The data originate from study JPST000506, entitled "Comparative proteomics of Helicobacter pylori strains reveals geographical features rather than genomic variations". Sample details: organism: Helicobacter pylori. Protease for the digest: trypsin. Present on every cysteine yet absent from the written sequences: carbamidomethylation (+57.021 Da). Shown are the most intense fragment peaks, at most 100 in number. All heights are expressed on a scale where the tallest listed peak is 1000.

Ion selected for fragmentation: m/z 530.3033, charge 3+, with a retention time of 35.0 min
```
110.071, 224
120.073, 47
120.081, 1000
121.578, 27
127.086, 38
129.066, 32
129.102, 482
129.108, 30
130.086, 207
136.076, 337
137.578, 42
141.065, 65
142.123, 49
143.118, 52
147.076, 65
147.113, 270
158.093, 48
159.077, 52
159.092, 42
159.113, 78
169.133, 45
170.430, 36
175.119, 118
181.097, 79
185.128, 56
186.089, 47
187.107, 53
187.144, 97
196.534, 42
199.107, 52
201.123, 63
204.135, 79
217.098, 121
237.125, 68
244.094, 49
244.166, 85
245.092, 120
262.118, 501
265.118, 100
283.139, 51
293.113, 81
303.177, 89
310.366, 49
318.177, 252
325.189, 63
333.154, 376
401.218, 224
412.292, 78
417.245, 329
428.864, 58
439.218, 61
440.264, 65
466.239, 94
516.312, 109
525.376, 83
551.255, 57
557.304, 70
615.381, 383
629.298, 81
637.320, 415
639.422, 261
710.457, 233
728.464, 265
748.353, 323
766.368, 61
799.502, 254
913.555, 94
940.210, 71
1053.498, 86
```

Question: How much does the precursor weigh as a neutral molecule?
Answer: 1587.888 Da, from (m/z − 1.00728) × 3.

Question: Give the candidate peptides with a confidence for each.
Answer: {"KVLAINALEPTYEK": "high"}

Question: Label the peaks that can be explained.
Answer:
- y1-H2O, 129.102
- y1-NH3, 130.086
- imm Y, 136.076
- y1, 147.113
- b4, 412.292
- y3, 439.218
- b10-H2O++, 516.312
- b5, 525.376
- y5, 637.320
- b6, 639.422
- b7, 710.457
- y6-H2O, 748.353
- y6, 766.368

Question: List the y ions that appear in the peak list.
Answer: y1, y3, y5 and y6.

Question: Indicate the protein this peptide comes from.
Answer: Protein translocase subunit SecA (secA, Q9ZL57, Helicobacter pylori), residues 24 to 37.

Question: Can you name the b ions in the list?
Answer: b4, b5, b6 and b7.

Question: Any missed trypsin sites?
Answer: Cleavage did not occur after K1; the total is 1.